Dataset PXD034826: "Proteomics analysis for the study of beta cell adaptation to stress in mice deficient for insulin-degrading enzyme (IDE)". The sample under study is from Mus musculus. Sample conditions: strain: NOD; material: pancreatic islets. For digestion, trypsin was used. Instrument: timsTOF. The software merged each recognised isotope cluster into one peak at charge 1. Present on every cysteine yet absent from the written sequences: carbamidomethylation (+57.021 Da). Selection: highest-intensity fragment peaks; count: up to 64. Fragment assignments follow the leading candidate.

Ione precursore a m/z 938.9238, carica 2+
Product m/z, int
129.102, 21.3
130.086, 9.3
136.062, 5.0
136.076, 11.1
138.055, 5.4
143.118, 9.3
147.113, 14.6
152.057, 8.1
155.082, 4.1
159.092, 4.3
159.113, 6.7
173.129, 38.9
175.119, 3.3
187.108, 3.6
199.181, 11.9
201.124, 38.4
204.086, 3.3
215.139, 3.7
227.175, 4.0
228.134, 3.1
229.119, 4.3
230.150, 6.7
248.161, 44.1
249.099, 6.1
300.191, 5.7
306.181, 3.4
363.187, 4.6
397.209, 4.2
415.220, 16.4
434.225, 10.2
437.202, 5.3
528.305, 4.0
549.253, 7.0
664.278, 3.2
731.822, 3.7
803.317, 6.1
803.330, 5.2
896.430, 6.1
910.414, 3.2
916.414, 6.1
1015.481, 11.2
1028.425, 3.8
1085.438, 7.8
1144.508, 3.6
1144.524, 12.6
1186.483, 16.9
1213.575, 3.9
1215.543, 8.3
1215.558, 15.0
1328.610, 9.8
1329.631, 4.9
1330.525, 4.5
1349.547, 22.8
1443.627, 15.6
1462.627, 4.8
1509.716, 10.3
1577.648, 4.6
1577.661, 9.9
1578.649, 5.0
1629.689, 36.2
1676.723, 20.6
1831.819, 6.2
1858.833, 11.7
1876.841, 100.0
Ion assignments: 147.113 = y_1 +K, 248.161 = y_2 +T, 363.187 = y_3 +D, 434.225 = y_4 +A, 549.253 = y_5 +D, 664.278 = y_6 +D, 1028.425 = y_9 +NVE(na), 1085.438 = y_10 +G, 1186.483 = y_11 +T, 1349.547 = y_12 +Y, 1462.627 = y_13 +L, 731.822 = y_13^2, 1577.661 = y_14 +D, 1676.723 = y_15 +V, 201.124 = b_2 +SI, 300.191 = b_3 +V, 415.220 = b_4 +D, 528.305 = b_5 +L, 1213.575 = b_11, 1328.610 = b_12 +D, 1443.627 = b_13 +D, 1629.689 = b_15 +AD, 129.102 = y_1-H2O, 130.086 = y_1-NH3, 230.150 = y_2-H2O, 397.209 = b_4-H2O, 173.129 = a_2, 1876.841 = parent, 229.119 = internal DL, 136.076 = imm(Y)
Proposed peptide: SIVDLYTGNVEDDADTK and a sodium ion in place of a proton (+21.982 Da), position not fixed by the fragments (prob. 90%)
Protein match: ERO1-like protein beta (Ero1b, Q8R2E9) | Organism: Mus musculus